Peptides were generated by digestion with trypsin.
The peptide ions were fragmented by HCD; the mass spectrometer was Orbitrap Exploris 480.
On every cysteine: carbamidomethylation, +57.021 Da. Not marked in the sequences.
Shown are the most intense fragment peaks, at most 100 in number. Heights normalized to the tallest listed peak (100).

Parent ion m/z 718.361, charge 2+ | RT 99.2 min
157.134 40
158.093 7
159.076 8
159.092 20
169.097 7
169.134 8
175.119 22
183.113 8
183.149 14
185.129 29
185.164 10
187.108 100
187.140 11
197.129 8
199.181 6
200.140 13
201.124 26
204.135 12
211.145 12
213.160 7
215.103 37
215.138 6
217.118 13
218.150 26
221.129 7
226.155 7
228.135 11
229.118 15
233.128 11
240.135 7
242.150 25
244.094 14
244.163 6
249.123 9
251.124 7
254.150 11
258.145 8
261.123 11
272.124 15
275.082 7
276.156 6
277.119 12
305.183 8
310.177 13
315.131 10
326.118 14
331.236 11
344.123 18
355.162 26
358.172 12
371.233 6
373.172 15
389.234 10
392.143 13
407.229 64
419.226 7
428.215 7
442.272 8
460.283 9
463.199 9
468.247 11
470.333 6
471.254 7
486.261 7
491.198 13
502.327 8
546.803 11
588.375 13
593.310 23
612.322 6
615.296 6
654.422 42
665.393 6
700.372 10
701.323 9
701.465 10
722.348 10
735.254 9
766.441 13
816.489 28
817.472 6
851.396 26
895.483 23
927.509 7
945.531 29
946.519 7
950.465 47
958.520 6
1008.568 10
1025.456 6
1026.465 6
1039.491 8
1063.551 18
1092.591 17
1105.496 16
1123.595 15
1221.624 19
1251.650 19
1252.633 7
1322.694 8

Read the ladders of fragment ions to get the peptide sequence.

In neutral form, the 2+ precursor at m/z 718.361 has a mass of 1434.707 Da.

y series, C-terminal residue first, counted from water plus a proton (19.018):
y2 310.177: +291.159 = possibly K + Y (order not shown)
y3 407.229: +97.052 = P
y4 593.310: +186.081 = W
y5 722.348: +129.038 = E
y6 851.396: +129.048 = E
y7 950.465: +99.069 = V
y8 1063.551: +113.086 = L/I
y10 1221.624: +158.073 = possibly A + S, or G + T (order not shown)
MH+ exceeds the last y ion by 214.09, corresponding to possibly D + V (order not shown)

Beginning at a proton (1.007), read the b ions from the N-terminus:
b2 215.103: +214.096 = possibly D + V (order not shown)
b3 272.124: +57.021 = G
b4 373.172: +101.048 = T
b5 486.261: +113.089 = L/I

Putting the steps together: (214.096 Da)GTLVEEWP(291.159 Da). This is not a full sequence. Any L could be I.

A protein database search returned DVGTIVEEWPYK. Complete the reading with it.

214.096: DV, 214.095 by calculation
291.159: YK, 291.158 by calculation
Calculated mass 1434.703 Da; observed 1434.707 Da.

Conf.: 99%
Annotated peaks:
187.108 → a2+
407.229 → y3+
950.465 → y7+
215.103 → b2+
851.396 → y6+
355.162 → b4-H2O+
593.310 → y4+
159.092 → immonium W
1221.624 → y10+
1063.551 → y8+
373.172 → b4+
272.124 → b3+
310.177 → y2+
468.247 → b5-H2O+
722.348 → y5+
258.145 → int(VGT)
240.135 → int(VGT-H2O)
486.261 → b5+
371.233 → int(VGTI)
Likely co-fragmented peptide: LAGADIETYLLEK, charge 2, m/z 718.39; its peaks: b2+ 185.129, b3+ 242.150, y2+ 276.156, b5+ 428.215, y4+ 502.327, y5+ 665.393, y6+ 766.441, y7+ 895.483, y8+ 1008.568, y9+ 1123.595, y11+ 1251.650, y12+ 1322.694